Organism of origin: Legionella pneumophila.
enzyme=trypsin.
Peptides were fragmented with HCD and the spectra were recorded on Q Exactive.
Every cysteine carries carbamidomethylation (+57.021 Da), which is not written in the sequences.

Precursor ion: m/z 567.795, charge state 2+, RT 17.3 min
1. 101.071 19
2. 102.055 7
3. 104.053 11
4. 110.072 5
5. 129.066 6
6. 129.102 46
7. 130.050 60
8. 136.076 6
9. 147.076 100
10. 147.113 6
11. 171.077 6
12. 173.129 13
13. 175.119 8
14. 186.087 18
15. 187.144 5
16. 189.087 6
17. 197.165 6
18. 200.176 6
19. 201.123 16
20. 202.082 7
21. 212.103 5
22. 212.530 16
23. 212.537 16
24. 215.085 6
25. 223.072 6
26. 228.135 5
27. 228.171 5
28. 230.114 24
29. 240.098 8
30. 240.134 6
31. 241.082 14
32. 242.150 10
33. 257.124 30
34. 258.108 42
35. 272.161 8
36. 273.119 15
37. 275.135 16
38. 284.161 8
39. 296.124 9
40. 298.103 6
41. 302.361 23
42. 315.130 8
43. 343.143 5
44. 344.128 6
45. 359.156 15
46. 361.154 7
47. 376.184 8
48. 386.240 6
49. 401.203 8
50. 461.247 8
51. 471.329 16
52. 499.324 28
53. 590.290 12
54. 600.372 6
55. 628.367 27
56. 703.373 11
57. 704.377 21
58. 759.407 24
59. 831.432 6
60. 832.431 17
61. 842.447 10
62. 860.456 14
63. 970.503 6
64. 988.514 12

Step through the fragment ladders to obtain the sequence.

Taking the precursor at m/z 567.795 with its charge of 2+, we get a neutral mass of 1133.575 Da.

y ladder, starting at 19.018 for water plus a proton, read from the C-terminus:
y1 147.076: +128.058 = Q
y2 275.135: +128.059 = Q
y3 376.184: +101.049 = T
From: last y ion; to: whole peptide (MH+); difference: 758.40 = residues not identified by this step

b ladder from the N-terminus, baseline proton = 1.007:
b2 228.171: +227.164 = a gap that may be K + V (this step gives no order)
b4 386.240: +158.069 = a gap that may be A + S, or G + T (this step gives no order)
b5 499.324: +113.084 = L/I
b6 628.367: +129.043 = E
b7 759.407: +131.040 = M
b8 860.456: +101.049 = T
b9 988.514: +128.058 = Q
Step from the final b ion to the whole peptide (MH+ - H2O): 128.06 = Q

These singly charged ions give only part of the sequence: [227.164][158.069]LEMTQQ. Leu and Ile weigh the same, so both are written L.

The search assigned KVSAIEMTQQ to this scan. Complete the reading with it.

KV accounts for the 227.164 gap (calc. 227.163).
SA accounts for the 158.069 gap (calc. 158.069).
Whole peptide: calculated 1133.575 Da, measured 1133.575.

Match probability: 0.99
Assignments: 147.08 y1 | 130.05 y1-NH3 | 258.11 y2-NH3 | 257.12 y2-H2O | 499.32 b5 | 628.37 b6 | 230.11 int. TQ | 759.41 b7 | 101.07 imm. Q | 275.14 y2 | 471.33 a5 | 359.16 y3-NH3 | 860.46 b8 | 988.51 b9 | 104.05 imm. M | 842.45 b8-H2O | 376.18 y3 | 401.20 int. SAIE | 272.16 int. SAI | 102.06 imm. E | 361.15 int. MTQ | 386.24 b4 | 970.50 b9-H2O | 600.37 a6 | 200.18 a2 | 129.07 y1-H2O | 212.10 int. TQ-H2O | 343.14 int. MTQ-H2O | 228.17 b2